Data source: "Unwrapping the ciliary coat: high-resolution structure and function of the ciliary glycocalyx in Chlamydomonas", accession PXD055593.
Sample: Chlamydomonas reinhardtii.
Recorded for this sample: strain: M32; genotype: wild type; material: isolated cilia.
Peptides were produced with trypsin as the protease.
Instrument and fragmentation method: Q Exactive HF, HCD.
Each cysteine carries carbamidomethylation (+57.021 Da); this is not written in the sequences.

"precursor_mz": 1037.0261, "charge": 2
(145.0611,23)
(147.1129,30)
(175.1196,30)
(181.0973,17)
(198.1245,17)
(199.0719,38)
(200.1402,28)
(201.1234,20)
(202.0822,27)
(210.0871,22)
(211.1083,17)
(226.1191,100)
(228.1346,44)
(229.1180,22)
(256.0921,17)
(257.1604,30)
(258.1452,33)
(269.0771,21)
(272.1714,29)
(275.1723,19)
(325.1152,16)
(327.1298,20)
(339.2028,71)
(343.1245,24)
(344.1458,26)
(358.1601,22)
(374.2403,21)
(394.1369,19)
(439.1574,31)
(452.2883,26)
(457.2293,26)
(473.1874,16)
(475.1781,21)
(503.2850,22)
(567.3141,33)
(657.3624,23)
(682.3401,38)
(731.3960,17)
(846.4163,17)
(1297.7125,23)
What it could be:
1. ESGSNITSPQLLDDIEVQK, probability 90%
Mods: none
Elemental formula: C87H145N23O35
Error: +5.0 ppm
Matched intensity: 52%
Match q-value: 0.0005
Precursor neutral mass: 2072.038 Da
Fragment ions: {"y1": 147.1129, "y2": 275.1723, "y3": 374.2403, "y4": 503.2850, "y6": 731.3960, "y7": 846.4163, "y11": 1297.7125, "b5": 475.1781, "y2-H2O": 257.1604, "y2-NH3": 258.1452, "b2-H2O": 199.0719, "b3-H2O": 256.0921, "b4-H2O": 343.1245, "PQL internal": 339.2028, "LDD internal": 344.1458, "DIE internal": 358.1601, "PQLL internal": 452.2883, "LLDD internal": 457.2293, "DDIE internal": 473.1874, "PQLLD internal": 567.3141, "PQLLDD internal": 682.3401}